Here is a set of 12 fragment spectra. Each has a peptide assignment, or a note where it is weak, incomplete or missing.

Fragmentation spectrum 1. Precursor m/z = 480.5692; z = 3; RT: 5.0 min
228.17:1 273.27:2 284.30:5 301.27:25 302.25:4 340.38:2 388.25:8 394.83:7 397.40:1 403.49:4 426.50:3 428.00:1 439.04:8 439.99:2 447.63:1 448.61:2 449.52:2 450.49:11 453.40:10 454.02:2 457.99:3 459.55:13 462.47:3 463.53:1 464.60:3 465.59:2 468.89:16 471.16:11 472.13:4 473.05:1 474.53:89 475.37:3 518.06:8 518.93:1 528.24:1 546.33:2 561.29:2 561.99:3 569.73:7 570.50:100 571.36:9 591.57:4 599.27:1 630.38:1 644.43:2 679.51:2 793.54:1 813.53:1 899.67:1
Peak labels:
  679.51 y6
  340.38 y6++
  570.50 y10++
  426.50 y11+++
  301.27 b2
  644.43 b11++
  388.25 y7-H2O++
  474.53 prec-H2O+++
Candidate: YHPDK[+6.0201]NPNEGEK[+6.0201], tentative
Measured neutral mass: 1438.686 Da

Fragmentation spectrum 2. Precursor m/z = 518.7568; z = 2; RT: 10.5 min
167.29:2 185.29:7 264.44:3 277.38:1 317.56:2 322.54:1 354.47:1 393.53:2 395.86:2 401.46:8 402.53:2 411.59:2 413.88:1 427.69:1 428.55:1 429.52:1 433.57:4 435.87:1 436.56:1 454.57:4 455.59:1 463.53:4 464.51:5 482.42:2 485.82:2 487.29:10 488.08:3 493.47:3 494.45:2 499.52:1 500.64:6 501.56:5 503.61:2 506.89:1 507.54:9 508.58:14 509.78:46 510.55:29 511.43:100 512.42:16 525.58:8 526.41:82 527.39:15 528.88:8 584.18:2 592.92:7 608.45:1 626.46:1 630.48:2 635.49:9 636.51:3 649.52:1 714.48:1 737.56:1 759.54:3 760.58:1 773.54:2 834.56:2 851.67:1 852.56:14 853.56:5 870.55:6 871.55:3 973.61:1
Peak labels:
  185.29 y1
  511.43 y4
  773.54 y6
  870.55 y7
  264.44 b2
  526.41 b4
  852.56 b7
  493.47 y4-H2O
  834.56 b7-H2O
  509.78 prec-H2O++
  512.42 y4 isotope
  527.39 b4 isotope
  871.55 y7 isotope
Candidate: R[+10.0083]PFDPNDR[+10.0083], confident
Molecular formula: C31[13C]12H65N7[15N]8O14
Precursor mass error: -1.0 ppm
Explained intensity: 61%
Cleavages seen: 4 of 7
Measured neutral mass: 1035.499 Da

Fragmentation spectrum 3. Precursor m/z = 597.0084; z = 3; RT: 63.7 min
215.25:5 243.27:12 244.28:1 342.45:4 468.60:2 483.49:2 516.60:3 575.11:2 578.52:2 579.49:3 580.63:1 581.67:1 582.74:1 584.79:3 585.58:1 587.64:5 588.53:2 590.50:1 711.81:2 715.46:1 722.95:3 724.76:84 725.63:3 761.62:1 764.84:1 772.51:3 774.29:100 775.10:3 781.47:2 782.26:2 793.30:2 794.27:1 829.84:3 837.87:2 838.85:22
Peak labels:
  724.76 y12++
  774.29 y13++
  516.60 y13+++
  838.85 y14++
  243.27 b2
  342.45 b3
  579.49 b10++
  215.25 a2
Candidate: IEVPLYSLLEQTHLK[+6.0201], leaning
Measured neutral mass: 1788.003 Da

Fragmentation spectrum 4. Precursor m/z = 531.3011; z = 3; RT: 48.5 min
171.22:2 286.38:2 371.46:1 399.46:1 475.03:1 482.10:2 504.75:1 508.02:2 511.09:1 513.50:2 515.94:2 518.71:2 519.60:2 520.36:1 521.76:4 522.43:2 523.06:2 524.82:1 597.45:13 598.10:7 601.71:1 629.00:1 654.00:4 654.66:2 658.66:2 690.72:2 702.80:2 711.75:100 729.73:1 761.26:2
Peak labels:
  711.75 y12++
Candidate: AVDIPHMDIEALK[+6.0201]K[+6.0201], leaning
Measured neutral mass: 1590.881 Da

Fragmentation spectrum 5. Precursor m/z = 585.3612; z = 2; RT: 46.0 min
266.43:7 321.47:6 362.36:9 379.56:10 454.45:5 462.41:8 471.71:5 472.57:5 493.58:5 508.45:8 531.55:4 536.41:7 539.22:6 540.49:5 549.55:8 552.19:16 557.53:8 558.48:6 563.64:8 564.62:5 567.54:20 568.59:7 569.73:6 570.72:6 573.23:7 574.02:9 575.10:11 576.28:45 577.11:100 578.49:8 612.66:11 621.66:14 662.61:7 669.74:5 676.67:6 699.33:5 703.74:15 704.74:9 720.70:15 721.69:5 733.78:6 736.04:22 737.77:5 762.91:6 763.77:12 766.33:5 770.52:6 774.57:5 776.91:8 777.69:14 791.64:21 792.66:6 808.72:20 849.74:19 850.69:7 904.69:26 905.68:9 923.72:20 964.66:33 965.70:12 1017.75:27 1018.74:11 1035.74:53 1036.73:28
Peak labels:
  266.43 y2
  379.56 y3
  508.45 y4
  621.66 y5
  720.70 y6
  849.74 y7
  964.66 y8
  1035.74 y9
  321.47 b3
  549.55 b5
  662.61 b6
  791.64 b7
  904.69 b8
  1017.75 b9
  362.36 y3-NH3
  531.55 b5-H2O
  774.57 b7-NH3
  576.28 prec-H2O++
  721.69 y6 isotope
  792.66 b7 isotope
  850.69 y7 isotope
  905.68 b8 isotope
  965.70 y8 isotope
  1036.73 y9 isotope
Candidate: K[+6.0201]ADEVLEILK[+6.0201], confident
Molecular formula: C40[13C]12H92N12O17
Precursor mass error: -2.3 ppm
Explained intensity: 46%
Cleavages seen: 9 of 9
Measured neutral mass: 1168.708 Da

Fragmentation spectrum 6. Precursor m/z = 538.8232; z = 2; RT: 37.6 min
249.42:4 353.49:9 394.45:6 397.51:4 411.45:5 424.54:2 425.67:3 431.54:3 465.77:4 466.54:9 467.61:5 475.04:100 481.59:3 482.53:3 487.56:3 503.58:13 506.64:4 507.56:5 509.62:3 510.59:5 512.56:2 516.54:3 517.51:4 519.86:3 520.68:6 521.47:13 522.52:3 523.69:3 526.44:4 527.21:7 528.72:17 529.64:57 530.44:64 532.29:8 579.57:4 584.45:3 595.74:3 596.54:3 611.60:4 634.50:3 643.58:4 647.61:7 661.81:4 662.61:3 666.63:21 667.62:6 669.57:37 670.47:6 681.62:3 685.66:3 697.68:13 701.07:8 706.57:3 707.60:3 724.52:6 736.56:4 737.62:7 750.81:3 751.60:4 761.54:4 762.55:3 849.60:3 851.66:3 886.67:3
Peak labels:
  353.49 y3
  466.54 y4
  579.57 y5
  666.63 y6
  737.62 y7
  851.66 y8
  475.04 y9++
  503.58 y10++
  411.45 b5
  611.60 b7
  724.52 b8
  706.57 b8-H2O
  707.60 b8-NH3
  529.64 prec-H2O++
  667.62 y6 isotope
Candidate: AGPNASIISLK[+6.0201], confident
Molecular formula: C41[13C]6H83N13O15
Precursor mass error: -1.3 ppm
Explained intensity: 44%
Cleavages seen: 8 of 10
Measured neutral mass: 1075.632 Da

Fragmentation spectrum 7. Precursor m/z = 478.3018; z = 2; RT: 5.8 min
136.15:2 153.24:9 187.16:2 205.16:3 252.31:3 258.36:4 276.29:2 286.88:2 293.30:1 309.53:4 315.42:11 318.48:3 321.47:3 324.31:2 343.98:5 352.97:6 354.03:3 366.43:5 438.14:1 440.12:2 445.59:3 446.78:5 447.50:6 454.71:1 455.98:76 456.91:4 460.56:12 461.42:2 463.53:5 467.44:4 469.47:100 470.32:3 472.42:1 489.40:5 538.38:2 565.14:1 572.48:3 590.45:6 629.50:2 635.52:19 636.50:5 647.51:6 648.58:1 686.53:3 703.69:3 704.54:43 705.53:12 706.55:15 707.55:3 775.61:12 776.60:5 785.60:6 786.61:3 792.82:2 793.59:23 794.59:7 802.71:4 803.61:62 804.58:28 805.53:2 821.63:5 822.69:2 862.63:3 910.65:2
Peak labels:
  153.24 y1
  252.31 y2
  706.55 y6
  821.63 y7
  704.54 b6
  803.61 b7
  136.15 y1-NH3
  686.53 b6-H2O
  785.60 b7-H2O
  775.61 a7
  469.47 prec-H2O++
  705.53 b6 isotope
  707.55 y6 isotope
  822.69 y7 isotope
Candidate: K[+6.0201]DINNIVK[+6.0201], fairly confident
Molecular formula: C29[13C]12H74N12O13
Precursor mass error: -1.1 ppm
Explained intensity: 47%
Cleavages seen: 4 of 7
Measured neutral mass: 954.589 Da

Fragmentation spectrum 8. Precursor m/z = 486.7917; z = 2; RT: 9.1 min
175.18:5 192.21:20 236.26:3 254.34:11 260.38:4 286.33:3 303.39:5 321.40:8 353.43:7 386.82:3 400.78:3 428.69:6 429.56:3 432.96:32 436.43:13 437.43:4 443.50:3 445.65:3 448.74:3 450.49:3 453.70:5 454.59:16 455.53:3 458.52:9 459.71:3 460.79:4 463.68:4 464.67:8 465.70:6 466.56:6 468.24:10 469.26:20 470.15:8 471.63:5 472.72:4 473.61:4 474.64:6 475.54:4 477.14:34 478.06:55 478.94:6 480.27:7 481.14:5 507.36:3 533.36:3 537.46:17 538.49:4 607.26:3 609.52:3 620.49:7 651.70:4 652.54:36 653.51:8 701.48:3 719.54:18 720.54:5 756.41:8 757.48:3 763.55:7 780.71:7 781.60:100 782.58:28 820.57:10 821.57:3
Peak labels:
  254.34 y2
  353.43 y3
  537.46 y5
  652.54 y6
  781.60 y7
  458.52 y8++
  192.21 b2
  321.40 b3
  436.43 b4
  507.36 b5
  620.49 b6
  719.54 b7
  820.57 b8
  236.26 y2-H2O
  763.55 y7-H2O
  175.18 b2-NH3
  303.39 b3-H2O
  701.48 b7-H2O
  478.06 prec-H2O++
  437.43 b4 isotope
  538.49 y5 isotope
  653.51 y6 isotope
  720.54 b7 isotope
  782.58 y7 isotope
  821.57 b8 isotope
Candidate: GK[+6.0201]EDALVTK[+6.0201], confident
Molecular formula: C29[13C]12H73N11O15
Precursor mass error: -0.2 ppm
Explained intensity: 60%
Cleavages seen: 8 of 8
Measured neutral mass: 971.569 Da

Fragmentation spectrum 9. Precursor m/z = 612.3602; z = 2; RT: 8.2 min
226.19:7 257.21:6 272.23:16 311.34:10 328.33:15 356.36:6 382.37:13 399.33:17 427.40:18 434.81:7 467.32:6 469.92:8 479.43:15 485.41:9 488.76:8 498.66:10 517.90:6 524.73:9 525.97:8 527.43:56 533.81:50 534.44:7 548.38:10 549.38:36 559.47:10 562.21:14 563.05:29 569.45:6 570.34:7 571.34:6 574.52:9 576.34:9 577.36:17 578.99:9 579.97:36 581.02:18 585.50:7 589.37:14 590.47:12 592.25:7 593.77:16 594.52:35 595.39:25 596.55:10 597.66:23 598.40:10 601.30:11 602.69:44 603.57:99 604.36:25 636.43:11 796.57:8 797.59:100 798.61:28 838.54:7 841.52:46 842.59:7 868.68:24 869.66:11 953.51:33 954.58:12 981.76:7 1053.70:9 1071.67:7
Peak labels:
  311.34 y3
  382.37 y4
  479.43 y5
  797.59 y8
  868.68 y9
  434.81 y9++
  527.43 y12++
  563.05 y13++
  356.36 b5
  427.40 b6
  1071.67 b13
  257.21 a4
  328.33 a5
  399.33 a6 or y8++
  1053.70 y12 or b13-H2O
  603.57 prec-H2O++
  798.61 y8 isotope
  869.66 y9 isotope
Candidate: VAGGAAPSK[+6.0201]PASAK[+6.0201], confident
Molecular formula: C40[13C]12H90N16O17
Precursor mass error: -1.1 ppm
Explained intensity: 40%
Cleavages seen: 8 of 13
Measured neutral mass: 1222.706 Da

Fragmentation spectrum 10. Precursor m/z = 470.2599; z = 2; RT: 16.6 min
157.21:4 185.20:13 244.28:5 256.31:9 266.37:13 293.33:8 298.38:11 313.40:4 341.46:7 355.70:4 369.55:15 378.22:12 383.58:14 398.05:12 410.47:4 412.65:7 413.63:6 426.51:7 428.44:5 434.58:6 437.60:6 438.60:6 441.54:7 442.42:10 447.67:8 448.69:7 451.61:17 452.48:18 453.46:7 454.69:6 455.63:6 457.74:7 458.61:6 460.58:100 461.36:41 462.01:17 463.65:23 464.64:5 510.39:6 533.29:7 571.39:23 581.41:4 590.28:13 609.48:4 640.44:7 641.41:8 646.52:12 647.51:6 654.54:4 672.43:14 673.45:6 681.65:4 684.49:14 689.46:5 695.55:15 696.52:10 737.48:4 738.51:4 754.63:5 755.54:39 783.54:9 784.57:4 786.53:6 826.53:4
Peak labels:
  313.40 y2
  442.42 y3
  571.39 y4
  684.49 y5
  755.54 y6
  826.53 y7
  256.31 b3
  609.48 b6-H2O
  157.21 a2
  185.20 y1 or b2
Candidate: LAALEEQR[+10.0083], confident
Molecular formula: C33[13C]6H68N8[15N]4O14
Precursor mass error: -0.9 ppm
Explained intensity: 18%
Cleavages seen: 6 of 7
Measured neutral mass: 938.505 Da

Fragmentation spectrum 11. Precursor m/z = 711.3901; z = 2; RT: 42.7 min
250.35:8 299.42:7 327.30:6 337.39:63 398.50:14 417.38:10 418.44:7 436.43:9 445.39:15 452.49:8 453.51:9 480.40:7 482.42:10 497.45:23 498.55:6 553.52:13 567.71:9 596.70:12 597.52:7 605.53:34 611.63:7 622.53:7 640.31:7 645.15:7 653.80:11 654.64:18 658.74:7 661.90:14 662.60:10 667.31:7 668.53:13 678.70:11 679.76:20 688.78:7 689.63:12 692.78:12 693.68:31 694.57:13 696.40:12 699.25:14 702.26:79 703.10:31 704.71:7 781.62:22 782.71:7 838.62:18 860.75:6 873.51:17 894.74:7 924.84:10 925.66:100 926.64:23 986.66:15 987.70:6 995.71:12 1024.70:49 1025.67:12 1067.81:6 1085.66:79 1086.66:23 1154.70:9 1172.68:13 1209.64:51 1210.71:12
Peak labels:
  250.35 y2
  337.39 y3
  436.43 y4
  678.70 y6
  838.62 y7
  925.66 y8
  1024.70 y9
  1209.64 y11
  605.53 y11++
  398.50 b4
  497.45 b5
  873.51 b8
  986.66 b9
  1085.66 b10
  1172.68 b11
  480.40 b5-NH3
  1067.81 b10-H2O
  1154.70 b11-H2O
  702.26 prec-H2O++
  498.55 b5 isotope
  926.64 y8 isotope
  987.70 b9 isotope
  1025.67 y9 isotope
  1086.66 b10 isotope
  1210.71 y11 isotope
Candidate: VLGQVSC[+57.0215]ELVSPK[+6.0201], confident
Molecular formula: C55[13C]6H106N16O20S
Precursor mass error: -2.4 ppm
Explained intensity: 61%
Cleavages seen: 9 of 12
Measured neutral mass: 1420.766 Da

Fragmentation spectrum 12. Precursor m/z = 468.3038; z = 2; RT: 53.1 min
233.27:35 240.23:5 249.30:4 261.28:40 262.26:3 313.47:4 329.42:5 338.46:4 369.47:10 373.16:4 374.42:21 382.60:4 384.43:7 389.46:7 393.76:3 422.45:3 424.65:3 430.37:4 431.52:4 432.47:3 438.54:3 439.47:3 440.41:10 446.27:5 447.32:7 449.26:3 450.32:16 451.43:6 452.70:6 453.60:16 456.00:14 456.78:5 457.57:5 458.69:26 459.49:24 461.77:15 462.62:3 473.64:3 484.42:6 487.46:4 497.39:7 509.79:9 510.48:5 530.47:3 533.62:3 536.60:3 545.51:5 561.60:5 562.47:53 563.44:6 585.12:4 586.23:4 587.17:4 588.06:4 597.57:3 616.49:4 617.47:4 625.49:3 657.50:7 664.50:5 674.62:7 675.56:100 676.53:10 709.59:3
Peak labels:
  562.47 y5
  675.56 y6
  261.28 b2
  374.42 b3
  233.27 a2
  563.44 y5 isotope
  676.53 y6 isotope
Candidate: FIIPNVVK[+6.0201], fairly confident
Molecular formula: C40[13C]6H76N10O10
Precursor mass error: -1.8 ppm
Explained intensity: 43%
Cleavages seen: 2 of 7
Measured neutral mass: 934.593 Da

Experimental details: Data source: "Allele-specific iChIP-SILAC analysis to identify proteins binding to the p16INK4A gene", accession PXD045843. The sample derives from Homo sapiens. Sample details: strain: HCT116; material: cells; treatment: anti-FLAG immunoprecipitation (iChIP of p16INK4A locus). Enzymatic digestion was performed using trypsin. Mass spectrometer LTQ Orbitrap Velos, fragmentation CID. MS2 resolution: low (0.5 m/z tolerance).